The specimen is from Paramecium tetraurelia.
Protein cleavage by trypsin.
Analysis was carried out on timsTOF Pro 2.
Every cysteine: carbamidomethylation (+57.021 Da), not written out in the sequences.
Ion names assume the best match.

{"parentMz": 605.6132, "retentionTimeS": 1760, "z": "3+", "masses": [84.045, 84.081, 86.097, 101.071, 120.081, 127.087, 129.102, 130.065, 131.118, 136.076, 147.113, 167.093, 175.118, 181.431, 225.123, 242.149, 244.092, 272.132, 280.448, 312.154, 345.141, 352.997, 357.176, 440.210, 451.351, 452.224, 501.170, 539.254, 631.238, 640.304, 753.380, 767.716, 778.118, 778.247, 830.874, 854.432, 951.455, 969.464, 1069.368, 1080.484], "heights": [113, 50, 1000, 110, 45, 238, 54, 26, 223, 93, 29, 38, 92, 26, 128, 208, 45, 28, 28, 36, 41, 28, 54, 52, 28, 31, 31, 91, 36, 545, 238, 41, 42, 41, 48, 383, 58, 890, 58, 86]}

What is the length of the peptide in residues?
15 residues long.

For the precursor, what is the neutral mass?
1813.818 Da, the result of (m/z minus 1.00728) times 3.

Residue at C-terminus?
Arginine (R).

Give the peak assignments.
immonium E-H2O: 84.05
immonium L/I: 86.10
immonium Q: 101.07
a(2): 129.10
immonium Y: 136.08
y(1): 175.12
internal-QD: 244.09
y(2)-NH3: 272.13
internal-QDT: 345.14
y(3): 452.22
y(4): 539.25
y(5): 640.30
y(6): 753.38
y(7): 854.43
y(8)-H2O: 951.46
y(8): 969.46
y(9)-NH3: 1080.48

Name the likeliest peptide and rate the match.
#1 GVEERM[+15.9949]QDTITSYNR	90%